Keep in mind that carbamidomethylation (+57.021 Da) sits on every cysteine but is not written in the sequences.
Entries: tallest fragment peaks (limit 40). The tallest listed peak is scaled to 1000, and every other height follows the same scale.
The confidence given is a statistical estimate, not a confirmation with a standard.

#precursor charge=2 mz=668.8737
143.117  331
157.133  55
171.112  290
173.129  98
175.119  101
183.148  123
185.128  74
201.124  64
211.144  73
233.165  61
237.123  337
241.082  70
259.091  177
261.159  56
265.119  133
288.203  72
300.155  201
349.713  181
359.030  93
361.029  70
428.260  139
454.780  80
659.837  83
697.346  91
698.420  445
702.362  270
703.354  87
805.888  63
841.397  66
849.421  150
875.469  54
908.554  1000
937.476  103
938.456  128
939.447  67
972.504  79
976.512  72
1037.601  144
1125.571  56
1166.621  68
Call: GLEEPLPLAEIR, confident, 99%
PTMs: none
Precursor error: -5.2 ppm
Matched intensity: 58%
Bond coverage: 6 of 11
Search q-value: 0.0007
Specificity: one end was not made by the enzyme
Order not shown by the fragments: G1-L2, P5-L6, P7-E10
What each peak is:
143.117  331 a2
157.133  55 internal LA-CO
171.112  290 b2
173.129  98 n/a
175.119  101 y1
183.148  123 internal PL-CO
185.128  74 internal LA
201.124  64 n/a
211.144  73 internal PL
233.165  61 n/a
237.123  337 n/a
241.082  70 internal EE-H2O
259.091  177 internal EE
261.159  56 n/a
265.119  133 n/a
288.203  72 y2
300.155  201 b3
349.713  181 y6(2+)
359.030  93 n/a
361.029  70 n/a
428.260  139 n/a
454.780  80 y8(2+)
659.837  83 n/a
697.346  91 n/a
698.420  445 y6
702.362  270 n/a
703.354  87 n/a
805.888  63 n/a
841.397  66 n/a
849.421  150 n/a
875.469  54 n/a
908.554  1000 y8
937.476  103 n/a
938.456  128 n/a
939.447  67 n/a
972.504  79 n/a
976.512  72 n/a
1037.601  144 y9
1125.571  56 n/a
1166.621  68 n/a

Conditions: The origin of the sample is Cricetulus griseus. The sample: strain: CHO-K1 (monoclonal antibody producing); material: cells; medium: SFM-II; treatment: 37 °C (no shift). Enzymatic digestion was performed using trypsin. Instrument: Orbitrap Eclipse; fragmentation: HCD.